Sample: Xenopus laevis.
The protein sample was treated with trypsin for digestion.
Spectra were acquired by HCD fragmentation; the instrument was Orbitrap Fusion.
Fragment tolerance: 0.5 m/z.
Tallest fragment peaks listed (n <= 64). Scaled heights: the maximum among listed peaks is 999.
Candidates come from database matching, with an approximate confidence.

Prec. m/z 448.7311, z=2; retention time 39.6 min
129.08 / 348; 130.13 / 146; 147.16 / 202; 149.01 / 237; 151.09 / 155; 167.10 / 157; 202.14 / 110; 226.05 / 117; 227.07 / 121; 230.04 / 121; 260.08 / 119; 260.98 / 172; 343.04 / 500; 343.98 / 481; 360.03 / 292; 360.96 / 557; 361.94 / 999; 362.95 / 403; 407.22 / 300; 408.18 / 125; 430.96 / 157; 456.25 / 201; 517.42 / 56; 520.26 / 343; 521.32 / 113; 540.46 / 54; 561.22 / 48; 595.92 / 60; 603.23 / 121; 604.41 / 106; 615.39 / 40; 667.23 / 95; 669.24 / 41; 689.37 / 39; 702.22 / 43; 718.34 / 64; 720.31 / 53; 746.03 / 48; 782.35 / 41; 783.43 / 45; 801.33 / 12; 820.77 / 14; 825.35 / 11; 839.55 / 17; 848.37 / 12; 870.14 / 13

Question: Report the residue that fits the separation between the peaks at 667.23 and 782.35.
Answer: The observed gap, 115.12, agrees with the residue mass of aspartate (D), 115.03.

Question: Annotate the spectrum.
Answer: y1-H2O at 129.08, y1 at 147.16, a2 at 202.14, b2 at 230.04, y2 at 260.08, b3-NH3 at 360.03, y3 at 407.22, y4 at 520.26, y4+i at 521.32, y5 at 667.23, y6 at 782.35

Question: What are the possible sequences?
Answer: NDFIM(ox)LK
P(correct): 90%
Other possibilities: NDFIM(ox)IK 5%
These differ only by I and L, which have the same mass.

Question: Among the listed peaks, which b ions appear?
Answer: b2.

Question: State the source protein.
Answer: Large ribosomal subunit protein uL3 (rpl3.L, Q7ZYR1), residues 328 to 334 (shared; other genes: 1).